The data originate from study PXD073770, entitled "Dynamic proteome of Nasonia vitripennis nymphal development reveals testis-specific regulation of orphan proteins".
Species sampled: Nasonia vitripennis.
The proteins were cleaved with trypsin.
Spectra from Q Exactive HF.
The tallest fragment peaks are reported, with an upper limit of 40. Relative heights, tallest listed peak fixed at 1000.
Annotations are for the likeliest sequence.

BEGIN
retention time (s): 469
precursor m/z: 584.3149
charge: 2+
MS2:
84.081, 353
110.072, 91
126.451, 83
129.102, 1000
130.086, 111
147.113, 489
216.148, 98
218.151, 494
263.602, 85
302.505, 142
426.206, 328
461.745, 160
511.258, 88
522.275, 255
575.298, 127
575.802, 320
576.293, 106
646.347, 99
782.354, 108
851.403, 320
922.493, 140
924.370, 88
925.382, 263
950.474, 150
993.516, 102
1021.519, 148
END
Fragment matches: 84.08 is imm. K-NH3 | 110.07 is imm. H | 129.10 is y(1)-H2O | 130.09 is y(1)-NH3 | 147.11 is y(1) | 218.15 is y(2) | 426.21 is b(8)++ | 511.26 is b(10)++ | 522.28 is b(4) | 575.80 is precursor-NH3++ | 646.35 is y(7) | 851.40 is b(8) | 950.47 is b(9) | 993.52 is a(10) | 1021.52 is b(10)
Rank 1: HRIDQGSGVAK
Confidence in the match: probable, 90%
PTMs: none
Chemical formula: C48H82N18O16
Theoretical neutral mass: 1166.6156 Da
Precursor mass error: -0.3 ppm
Matched intensity: 76%
Backbone bonds with an ion: 4 of 10
From protein: Angio-associated migratory cell protein (A0A7M7HEF3)
Location: 339-349
Protein's organism: Nasonia vitripennis
Neutral mass: 1166.615 Da
Order not fixed by the main ion series: H1-D4, Q5-G8